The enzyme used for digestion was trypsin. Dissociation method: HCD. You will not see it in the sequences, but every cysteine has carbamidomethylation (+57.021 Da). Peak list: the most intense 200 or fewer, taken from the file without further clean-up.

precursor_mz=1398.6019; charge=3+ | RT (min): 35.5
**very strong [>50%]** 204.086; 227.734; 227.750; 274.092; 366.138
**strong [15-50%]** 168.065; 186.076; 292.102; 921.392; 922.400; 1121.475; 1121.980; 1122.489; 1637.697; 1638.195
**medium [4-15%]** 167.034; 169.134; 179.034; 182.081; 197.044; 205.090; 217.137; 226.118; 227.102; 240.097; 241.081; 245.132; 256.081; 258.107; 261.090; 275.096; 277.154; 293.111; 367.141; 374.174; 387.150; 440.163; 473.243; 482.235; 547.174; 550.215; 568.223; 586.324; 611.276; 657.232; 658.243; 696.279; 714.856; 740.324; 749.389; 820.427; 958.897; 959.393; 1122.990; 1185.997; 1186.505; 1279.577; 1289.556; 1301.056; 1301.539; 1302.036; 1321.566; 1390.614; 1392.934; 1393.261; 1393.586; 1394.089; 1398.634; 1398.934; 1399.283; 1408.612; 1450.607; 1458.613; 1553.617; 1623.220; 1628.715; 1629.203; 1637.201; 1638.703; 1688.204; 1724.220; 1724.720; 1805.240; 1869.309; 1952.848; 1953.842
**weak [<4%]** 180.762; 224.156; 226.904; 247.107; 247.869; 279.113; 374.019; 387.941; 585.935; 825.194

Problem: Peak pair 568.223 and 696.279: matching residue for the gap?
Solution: Gap 128.056: glutamine (Q), residue mass 128.059.

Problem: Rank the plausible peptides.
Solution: LMEVLYASDEQEGQTEEPEVEEQTHDQQPQQQEEY
How sure: very high, 99%
Next best: none in contention

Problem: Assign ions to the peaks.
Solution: 182.081 is y1; 440.163 is y3; 568.223 is y4; 696.279 is y5; 921.392 is y7; 958.897 is y15++; 1121.475 is y18++; 1185.997 is y19++; 1301.056 is y21++; 245.132 is b2; 374.174 is b3; 473.243 is b4; 586.324 is b5; 749.389 is b6; 820.427 is b7; 1279.577 is b11; 1408.612 is b12; 1952.848 is b17; 1637.201 is b28++; 293.111 is y2-H2O; 550.215 is y4-H2O; 1390.614 is b12-H2O; 1869.309 is b32-NH3++; 217.137 is a2; 1392.934 is p-NH3+++; 387.150 is int EQE; 482.235 is int QQPQ; 611.276 is int PQQQE; 740.324 is int PQQQEE; 922.400 is y7 isotope; 959.393 is y15++ isotope; 1121.980 is y18++ isotope; 1122.489 is y18++ 2nd isotope; 1122.990 is y18++ 3rd isotope; 1186.505 is y19++ isotope; 1393.261 is p-NH3+++ isotope; 1393.586 is p-NH3+++ 2nd isotope; 1637.697 is b28++ isotope; 1638.195 is b28++ 2nd isotope; 1638.703 is b28++ 3rd isotope; 1953.842 is b17 isotope

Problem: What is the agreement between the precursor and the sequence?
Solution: With a calculated m/z of 1398.6011, the error comes to +0.6 ppm.

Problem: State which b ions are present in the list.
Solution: b2, b3, b4, b5, b6, b7, b11, b12, b17 and b28.